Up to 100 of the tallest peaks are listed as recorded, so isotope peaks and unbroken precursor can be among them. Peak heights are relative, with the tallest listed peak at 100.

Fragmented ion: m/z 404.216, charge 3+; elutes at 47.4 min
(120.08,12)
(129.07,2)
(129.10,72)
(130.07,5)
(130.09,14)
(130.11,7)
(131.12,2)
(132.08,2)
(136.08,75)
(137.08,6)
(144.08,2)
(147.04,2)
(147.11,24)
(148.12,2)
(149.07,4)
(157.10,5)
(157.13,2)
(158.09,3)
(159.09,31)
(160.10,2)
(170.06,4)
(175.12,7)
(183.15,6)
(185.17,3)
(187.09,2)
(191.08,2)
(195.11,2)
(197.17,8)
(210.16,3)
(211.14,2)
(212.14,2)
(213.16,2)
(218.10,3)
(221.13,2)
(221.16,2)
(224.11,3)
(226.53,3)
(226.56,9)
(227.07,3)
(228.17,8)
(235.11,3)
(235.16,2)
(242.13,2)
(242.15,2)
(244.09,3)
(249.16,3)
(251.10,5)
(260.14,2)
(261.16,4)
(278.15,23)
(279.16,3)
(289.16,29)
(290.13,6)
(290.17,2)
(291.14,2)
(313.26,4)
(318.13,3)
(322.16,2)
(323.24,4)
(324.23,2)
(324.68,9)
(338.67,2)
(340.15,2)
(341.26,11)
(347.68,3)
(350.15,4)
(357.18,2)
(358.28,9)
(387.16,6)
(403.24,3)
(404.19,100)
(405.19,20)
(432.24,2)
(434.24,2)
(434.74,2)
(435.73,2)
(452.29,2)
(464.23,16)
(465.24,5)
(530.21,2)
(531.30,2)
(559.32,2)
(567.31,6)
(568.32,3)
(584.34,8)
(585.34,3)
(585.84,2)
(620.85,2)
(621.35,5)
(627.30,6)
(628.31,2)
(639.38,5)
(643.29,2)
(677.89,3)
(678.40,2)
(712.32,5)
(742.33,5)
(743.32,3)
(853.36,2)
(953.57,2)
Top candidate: KVLQDYWMK
Posterior probability: 99%
Lower-ranked matches: none found
Modified residues: none
Cleavages seen: 7 of 8
Source protein: Carbohydrate ABC transporter substrate-binding protein, CUT1 family (Ferpe_1016, H9UC82)
Position in protein: 382-390
Protein's organism: Fervidobacterium pennivorans
Precursor neutral mass: 1209.626 Da
Interpreted peaks: 129.10: y1-H2O | 130.09: y1-NH3 | 130.11: y1-H2O 13C | 136.08: imm. Y | 137.08: imm. Y 13C | 147.11: y1 | 148.12: y1 13C | 159.09: imm. W | 160.10: imm. W 13C | 185.17: int. VL-CO | 210.16: b2-H2O | 211.14: b2-NH3 | 213.16: int. VL | 224.11: y3-NH3^2 | 228.17: b2 | 235.16: b4^2 | 244.09: int. QD | 260.14: y2-H2O | 278.15: y2 | 279.16: y2 13C | 313.26: a3 | 318.13: int. WM | 322.16: int. YW-CO | 323.24: b3-H2O | 324.23: b3-NH3 | 341.26: b3 | 350.15: int. YW | 357.18: int. LQD | 452.29: b4-NH3 | 464.23: y3 | 567.31: b5-NH3 | 568.32: b5-NH3 13C | 584.34: b5 | 585.34: b5 13C | 627.30: y4 | 628.31: y4 13C | 742.33: y5 | 853.36: y6-NH3

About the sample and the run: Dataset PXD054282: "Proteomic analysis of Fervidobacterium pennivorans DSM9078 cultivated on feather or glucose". The sample was taken from Fervidobacterium pennivorans DSM 9078. Cleavage enzyme: trypsin. MS instrument: Orbitrap Exploris 480.